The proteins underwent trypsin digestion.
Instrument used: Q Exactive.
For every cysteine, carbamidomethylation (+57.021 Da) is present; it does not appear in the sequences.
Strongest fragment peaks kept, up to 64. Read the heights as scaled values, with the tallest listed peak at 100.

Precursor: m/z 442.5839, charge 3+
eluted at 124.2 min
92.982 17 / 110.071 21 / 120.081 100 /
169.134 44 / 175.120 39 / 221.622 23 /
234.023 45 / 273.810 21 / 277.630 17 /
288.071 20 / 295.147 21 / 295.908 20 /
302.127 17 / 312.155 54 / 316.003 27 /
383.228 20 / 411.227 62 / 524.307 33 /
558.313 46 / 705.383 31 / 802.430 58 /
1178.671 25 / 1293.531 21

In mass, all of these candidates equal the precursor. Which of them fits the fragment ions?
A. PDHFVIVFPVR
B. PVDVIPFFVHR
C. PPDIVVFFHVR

B. Matched ions (b and y): 1 for A, 7 for B and 3 for C.

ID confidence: 99%
Assignments: 110.071 [Imm-H] | 120.081 [Imm-F] | 169.134 [a2+] | 175.120 [y1+] | 295.147 [y2-NH3+] | 312.155 [b3+] | 383.228 [a4+] | 411.227 [b4+] | 524.307 [b5+] | 558.313 [y4+] | 705.383 [y5+] | 802.430 [y6+]